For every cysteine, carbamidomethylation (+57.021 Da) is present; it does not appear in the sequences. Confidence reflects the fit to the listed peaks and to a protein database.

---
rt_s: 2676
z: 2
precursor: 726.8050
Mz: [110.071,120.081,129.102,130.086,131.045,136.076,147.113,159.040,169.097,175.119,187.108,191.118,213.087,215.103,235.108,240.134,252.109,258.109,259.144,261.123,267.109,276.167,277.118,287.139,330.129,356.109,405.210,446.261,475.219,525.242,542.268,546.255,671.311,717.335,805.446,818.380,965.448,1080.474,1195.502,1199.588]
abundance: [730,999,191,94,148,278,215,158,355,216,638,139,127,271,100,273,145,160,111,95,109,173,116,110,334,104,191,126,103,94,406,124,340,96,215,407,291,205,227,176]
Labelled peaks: H immonium 110.07; F immonium 120.08; a1 131.05; b1 159.04; int VD-CO 187.11; int VD 215.10; b2 258.11; int EH 267.11; y2 276.17; int FE 277.12; int VDD 330.13; y3 405.21; y4-NH3 525.24; y4 542.27; y5 671.31; y6 818.38; y7 965.45; y8 1080.47; y9 1195.50
Sequence: [Carbamyl]-DVDDFFEHERT
Confidence: secure, 99%
Modifications: carbamylation on the N-terminus
Share of listed intensity explained: 64%
From protein: Sorting nexin-6 (SNX6, Q9UNH7)
Protein's organism: Homo sapiens
Residues the ladder does not order: R10-T11

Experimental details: This one is from Homo sapiens. Fragmentation used: HCD.